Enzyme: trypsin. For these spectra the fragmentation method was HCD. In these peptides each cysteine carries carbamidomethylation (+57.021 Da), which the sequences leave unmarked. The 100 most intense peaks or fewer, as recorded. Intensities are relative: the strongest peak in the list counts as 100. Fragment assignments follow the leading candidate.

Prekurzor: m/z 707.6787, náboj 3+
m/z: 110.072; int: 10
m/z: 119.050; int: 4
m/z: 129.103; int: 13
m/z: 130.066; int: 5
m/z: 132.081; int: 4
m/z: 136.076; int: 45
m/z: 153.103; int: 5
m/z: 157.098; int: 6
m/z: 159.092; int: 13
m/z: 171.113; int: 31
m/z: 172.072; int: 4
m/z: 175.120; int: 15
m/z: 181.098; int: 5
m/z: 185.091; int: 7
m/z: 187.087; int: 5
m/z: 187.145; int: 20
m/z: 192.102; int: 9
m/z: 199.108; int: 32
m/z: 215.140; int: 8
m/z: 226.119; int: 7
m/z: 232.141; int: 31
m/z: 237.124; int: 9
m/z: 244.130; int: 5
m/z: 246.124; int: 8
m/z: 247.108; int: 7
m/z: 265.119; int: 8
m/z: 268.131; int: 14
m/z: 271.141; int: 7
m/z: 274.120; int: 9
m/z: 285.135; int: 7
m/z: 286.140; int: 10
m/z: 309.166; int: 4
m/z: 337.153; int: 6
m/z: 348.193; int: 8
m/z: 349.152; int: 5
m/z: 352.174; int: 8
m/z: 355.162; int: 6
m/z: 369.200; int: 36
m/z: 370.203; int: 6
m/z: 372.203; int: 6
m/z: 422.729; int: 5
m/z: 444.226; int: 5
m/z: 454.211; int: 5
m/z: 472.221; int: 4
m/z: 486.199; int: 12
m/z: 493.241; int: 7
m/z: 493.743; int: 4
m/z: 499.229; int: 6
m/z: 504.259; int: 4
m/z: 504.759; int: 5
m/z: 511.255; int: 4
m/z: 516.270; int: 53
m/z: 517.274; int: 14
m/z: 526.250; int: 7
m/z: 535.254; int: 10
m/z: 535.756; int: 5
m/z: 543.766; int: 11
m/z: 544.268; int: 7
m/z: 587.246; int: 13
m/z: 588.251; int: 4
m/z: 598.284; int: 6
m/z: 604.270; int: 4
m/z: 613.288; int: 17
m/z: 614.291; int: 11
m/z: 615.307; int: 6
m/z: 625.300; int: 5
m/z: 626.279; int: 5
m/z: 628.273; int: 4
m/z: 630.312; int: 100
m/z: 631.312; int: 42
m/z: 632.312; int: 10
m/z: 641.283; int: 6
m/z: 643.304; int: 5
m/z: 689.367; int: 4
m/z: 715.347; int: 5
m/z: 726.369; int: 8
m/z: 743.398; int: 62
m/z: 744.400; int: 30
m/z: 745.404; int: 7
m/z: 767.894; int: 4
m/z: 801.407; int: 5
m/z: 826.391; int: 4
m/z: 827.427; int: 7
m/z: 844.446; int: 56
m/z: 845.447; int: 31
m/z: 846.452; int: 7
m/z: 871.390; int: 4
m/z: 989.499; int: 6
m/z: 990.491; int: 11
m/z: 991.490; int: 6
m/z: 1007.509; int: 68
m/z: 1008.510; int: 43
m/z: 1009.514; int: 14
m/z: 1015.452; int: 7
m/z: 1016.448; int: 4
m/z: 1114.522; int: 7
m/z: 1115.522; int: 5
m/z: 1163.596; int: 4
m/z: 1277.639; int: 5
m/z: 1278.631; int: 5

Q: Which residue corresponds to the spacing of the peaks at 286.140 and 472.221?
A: Taking the difference yields 186.081, in agreement with tryptophan (W), residue mass 186.079.

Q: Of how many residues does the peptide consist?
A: A total of 18 residues.

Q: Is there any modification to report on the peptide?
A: Negative.

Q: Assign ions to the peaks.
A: y1 +R = 175.120, y2 +G = 232.141, y3 +H = 369.200, y4 +F = 516.270, y5 +N = 630.312, y6 +L = 743.398, y6^2 = 372.203, y7 +T = 844.446, y7^2 = 422.729, y8 +Y = 1007.509, y8^2 = 504.259, y10 +GV = 1163.596, y11 +N = 1277.639, y13^2 +KE = 767.894, b2 +TP = 199.108, b3 +S = 286.140, b4 +W = 472.221, b5 +D = 587.246, b6 +K = 715.347, b9 +ENG = 1015.452, b10 +V = 1114.522, y3-17 = 352.174, y5-17 = 613.288, y6-17 = 726.369, y8-18 = 989.499, y8-17 = 990.491, b2-18 = 181.098, b3-18 = 268.131, b4-18 = 454.211, b9-18^2 = 499.229, a2 = 171.113, a4 = 444.226, int. GV-28 = 129.103, int. GV = 157.098, int. NG = 172.072, int. PS = 185.091, int. TL-28 = 187.145, int. TL = 215.140, int. YT-28 = 237.124, int. DK = 244.130, int. SW-28 = 246.124, int. YT-18 = 247.108, int. YT = 265.119, int. NGV = 271.141, int. SW = 274.120, int. FH = 285.135, int. PSWD = 486.199, int. PSWDK = 614.291, imm. H = 110.072, imm. Y = 136.076, imm. W = 159.092, y3 iso1 = 370.203, y8^2 iso1 = 504.759, y4 iso1 = 517.274, b5 iso1 = 588.251, y5 iso1 = 631.312, y5 iso2 = 632.312, y6 iso1 = 744.400, y6 iso2 = 745.404, y7 iso1 = 845.447, y7 iso2 = 846.452, y8-17 iso1 = 991.490, y8 iso1 = 1008.510, y8 iso2 = 1009.514, b9 iso1 = 1016.448, b10 iso1 = 1115.522, y11 iso1 = 1278.631

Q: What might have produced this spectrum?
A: {"TPSWDKENGVYTLNFHGR": "confident"}

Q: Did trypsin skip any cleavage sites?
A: The count is 1, after K6.

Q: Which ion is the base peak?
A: For m/z 630.312, the assignment is y5: the last 5 residues (NFHGR), charge 1+.

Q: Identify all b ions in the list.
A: b2, b3, b4, b5, b6, b9 and b10.